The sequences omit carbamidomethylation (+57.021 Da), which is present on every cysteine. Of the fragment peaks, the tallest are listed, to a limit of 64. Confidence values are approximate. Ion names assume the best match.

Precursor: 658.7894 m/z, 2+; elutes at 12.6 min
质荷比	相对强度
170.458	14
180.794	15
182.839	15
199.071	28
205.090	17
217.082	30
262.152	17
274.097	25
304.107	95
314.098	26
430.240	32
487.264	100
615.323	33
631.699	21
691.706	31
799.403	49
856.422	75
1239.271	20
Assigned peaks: a(2)+ (217.08), y(2)+ (262.15), b(3)-H2O+ (314.10), y(4)+ (430.24), y(5)+ (487.26), y(6)+ (615.32), y(8)+ (799.40), y(9)+ (856.42)
Call: EDSEGPSQGPASR
Estimated confidence: confident
Other contenders: nothing close
Molecular formula: C51H81N17O24 | Monoisotopic mass: 1315.5640 Da | Bond coverage: 6 of 12

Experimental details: The sample derives from Bos taurus. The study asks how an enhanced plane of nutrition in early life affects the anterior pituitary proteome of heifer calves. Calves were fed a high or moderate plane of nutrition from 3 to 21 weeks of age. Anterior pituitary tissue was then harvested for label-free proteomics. The sample: material: anterior pituitary; treatment: high plane of nutrition; time: 21 weeks of age. The protease here was trypsin. Instrument: Q Exactive HF (fragmentation by HCD).